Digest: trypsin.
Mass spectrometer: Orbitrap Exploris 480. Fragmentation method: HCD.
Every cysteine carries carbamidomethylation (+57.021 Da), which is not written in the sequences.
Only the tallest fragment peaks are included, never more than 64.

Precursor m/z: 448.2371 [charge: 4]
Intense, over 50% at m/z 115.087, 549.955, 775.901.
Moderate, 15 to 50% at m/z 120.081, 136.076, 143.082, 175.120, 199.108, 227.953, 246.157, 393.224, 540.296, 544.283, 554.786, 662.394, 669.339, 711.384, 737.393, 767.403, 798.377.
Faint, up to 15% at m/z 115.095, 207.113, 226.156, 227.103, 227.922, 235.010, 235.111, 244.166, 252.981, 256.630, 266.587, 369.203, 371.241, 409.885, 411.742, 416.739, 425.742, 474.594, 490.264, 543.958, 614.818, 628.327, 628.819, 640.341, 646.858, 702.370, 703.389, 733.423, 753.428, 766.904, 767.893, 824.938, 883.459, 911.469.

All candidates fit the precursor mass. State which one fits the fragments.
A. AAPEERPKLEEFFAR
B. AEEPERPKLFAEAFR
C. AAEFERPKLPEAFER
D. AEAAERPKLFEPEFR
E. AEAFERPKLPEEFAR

Answer A: AAPEERPKLEEFFAR. b and y ions with a match: 13 for A, 2 for B, 3 for C, 1 for D and 3 for E.

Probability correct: 0.99
Peak identities:
a2	115.087
F immonium	120.081
b2	143.082
y1	175.120
int PE-CO	199.108
int PK	226.156
int PE	227.103
y2	246.157
y3	393.224
y11 3+	474.594
y4	540.296
y13 3+	549.955
y10 2+	646.858
y5	669.339
y11-H2O 2+	702.370
y11 2+	711.384
int PEERPK	737.393
y12-H2O 2+	766.904
y12-NH3 2+	767.403
y12 2+	775.901
y6	798.377
y7	911.469